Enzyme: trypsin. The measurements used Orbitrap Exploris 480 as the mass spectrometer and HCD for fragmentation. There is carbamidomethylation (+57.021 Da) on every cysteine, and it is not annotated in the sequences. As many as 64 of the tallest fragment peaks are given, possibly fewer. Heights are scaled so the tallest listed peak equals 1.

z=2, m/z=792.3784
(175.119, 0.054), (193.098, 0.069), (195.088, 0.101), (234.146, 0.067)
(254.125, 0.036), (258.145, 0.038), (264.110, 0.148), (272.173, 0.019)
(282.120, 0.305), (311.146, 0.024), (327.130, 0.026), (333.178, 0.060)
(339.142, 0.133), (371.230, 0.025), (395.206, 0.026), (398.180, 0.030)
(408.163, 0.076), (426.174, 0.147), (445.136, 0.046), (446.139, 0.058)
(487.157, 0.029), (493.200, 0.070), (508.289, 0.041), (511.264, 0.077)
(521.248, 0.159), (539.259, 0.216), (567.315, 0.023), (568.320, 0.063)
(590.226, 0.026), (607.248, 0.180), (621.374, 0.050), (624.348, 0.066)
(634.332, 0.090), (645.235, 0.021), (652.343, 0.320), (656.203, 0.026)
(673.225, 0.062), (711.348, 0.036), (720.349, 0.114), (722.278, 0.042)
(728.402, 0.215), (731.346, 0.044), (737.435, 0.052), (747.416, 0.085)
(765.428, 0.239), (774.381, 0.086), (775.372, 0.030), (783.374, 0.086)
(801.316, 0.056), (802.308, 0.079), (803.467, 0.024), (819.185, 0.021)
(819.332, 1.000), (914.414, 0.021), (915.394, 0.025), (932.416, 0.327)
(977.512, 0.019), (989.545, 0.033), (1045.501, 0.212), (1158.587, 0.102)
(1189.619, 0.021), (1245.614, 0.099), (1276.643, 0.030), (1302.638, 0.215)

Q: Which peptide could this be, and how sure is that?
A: SGHGSLLLPDNCGEK
Estimated confidence: almost certain, 99%

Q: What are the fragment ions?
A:
* 195.088 = internal GH
* 254.125 = a(3)
* 258.145 = y(2)-H2O
* 264.110 = b(3)-H2O
* 282.120 = b(3)
* 311.146 = a(4)
* 327.130 = internal PDN
* 333.178 = y(3)
* 339.142 = b(4)
* 371.230 = internal GSLL
* 395.206 = internal HGSL
* 398.180 = a(5)
* 408.163 = b(5)-H2O
* 426.174 = b(5)
* 511.264 = a(6)
* 521.248 = b(6)-H2O
* 539.259 = b(6)
* 590.226 = y(5)-NH3
* 607.248 = y(5)
* 624.348 = a(7)
* 634.332 = b(7)-H2O
* 652.343 = b(7)
* 673.225 = internal PDNCGE
* 711.348 = y(13)-H2O++
* 720.349 = y(13)++
* 722.278 = y(6)
* 737.435 = a(8)
* 747.416 = b(8)-H2O
* 765.428 = b(8)
* 783.374 = parent-H2O++
* 801.316 = y(7)-H2O
* 802.308 = y(7)-NH3
* 819.332 = y(7)
* 914.414 = y(8)-H2O
* 915.394 = y(8)-NH3
* 932.416 = y(8)
* 977.512 = b(10)
* 1045.501 = y(9)
* 1158.587 = y(10)
* 1245.614 = y(11)
* 1302.638 = y(12)

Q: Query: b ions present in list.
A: b3, b4, b5, b6, b7, b8 and b10.

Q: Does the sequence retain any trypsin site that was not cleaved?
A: There are none.